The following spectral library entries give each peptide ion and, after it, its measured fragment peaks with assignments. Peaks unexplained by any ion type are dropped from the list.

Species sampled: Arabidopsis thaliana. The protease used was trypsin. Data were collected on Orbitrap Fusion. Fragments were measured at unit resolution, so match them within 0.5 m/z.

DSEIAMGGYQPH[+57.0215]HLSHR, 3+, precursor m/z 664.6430
	175.05(352) "y1 or a2"
	185.08(247) "b2-H2O"
	203.02(231) "b2"
	314.12(548) "b3-H2O"
	332.10(466) "b3"
	382.22(79) "y3-NH3"
	399.10(165) "y3"
	417.20(68) "a4"
	422.17(74) "y6 2+"
	445.21(187) "b4"
	470.70(121) "y7 2+"
	512.31(186) "y4"
	516.23(152) "b5"
	534.74(259) "y8 2+"
	616.13(157) "y9 2+"
	649.32(190) "y5"
	673.83(808) "y11 2+"
	738.82(302) "y12 2+"
	774.86(999) "y13 2+"
	831.38(282) "y14 2+"
	831.87(153) "b15-H2O 2+"
	843.41(122) "y6"
	923.48(81) "y7-NH3"
	940.56(556) "y7"
	1068.53(48) "y8"
	1149.42(49) "b11"
	1231.60(35) "y9"
	1270.56(33) "y10-H2O"
	1345.62(52) "y11"
Chance of being right: 85%